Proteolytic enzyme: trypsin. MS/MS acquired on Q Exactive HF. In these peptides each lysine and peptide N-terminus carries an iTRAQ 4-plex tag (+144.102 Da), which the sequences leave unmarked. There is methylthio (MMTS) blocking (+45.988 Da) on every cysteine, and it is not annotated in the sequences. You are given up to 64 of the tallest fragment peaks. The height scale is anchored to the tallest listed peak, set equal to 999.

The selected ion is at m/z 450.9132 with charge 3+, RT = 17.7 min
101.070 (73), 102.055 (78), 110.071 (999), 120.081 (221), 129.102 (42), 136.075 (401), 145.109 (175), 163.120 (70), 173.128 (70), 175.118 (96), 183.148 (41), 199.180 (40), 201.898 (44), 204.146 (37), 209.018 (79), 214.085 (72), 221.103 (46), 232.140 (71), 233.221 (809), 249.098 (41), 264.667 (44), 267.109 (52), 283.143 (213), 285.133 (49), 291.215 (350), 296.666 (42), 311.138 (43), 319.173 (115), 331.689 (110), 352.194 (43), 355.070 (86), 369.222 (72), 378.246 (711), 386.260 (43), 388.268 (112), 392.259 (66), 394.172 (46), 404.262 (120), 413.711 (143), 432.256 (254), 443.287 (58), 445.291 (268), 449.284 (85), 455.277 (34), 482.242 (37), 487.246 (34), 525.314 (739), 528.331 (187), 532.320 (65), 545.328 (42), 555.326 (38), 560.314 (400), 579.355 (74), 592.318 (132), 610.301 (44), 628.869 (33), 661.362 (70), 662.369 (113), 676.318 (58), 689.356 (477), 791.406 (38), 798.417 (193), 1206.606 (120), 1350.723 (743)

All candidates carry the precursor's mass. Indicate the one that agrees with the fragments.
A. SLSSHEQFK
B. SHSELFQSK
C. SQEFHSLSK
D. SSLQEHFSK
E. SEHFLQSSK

Option D, SSLQEHFSK. The b and y ions that match come to 3 for A, 4 for B, 4 for C, 12 for D and 4 for E.

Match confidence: confident, 99%
Fragment matches: Imm-H = 110.071, precursor = 1350.723, y3 = 525.314, y2 = 378.246, b5 = 689.356, b4 = 560.314, y1 = 291.215, b3 = 432.256, Imm-F = 120.081, intact tag = 145.109, b6(2+) = 413.711, a3 = 404.262, b2 = 319.173, y4 = 662.369, y4(2+) = 331.689, Imm-E = 102.055, Imm-Q = 101.070, b1 = 232.140, a5 = 661.362, a4 = 532.320, EH internal = 267.109, HF internal = 285.133, EH-H2O internal = 249.098, a1 = 204.146, b7(2+) = 487.246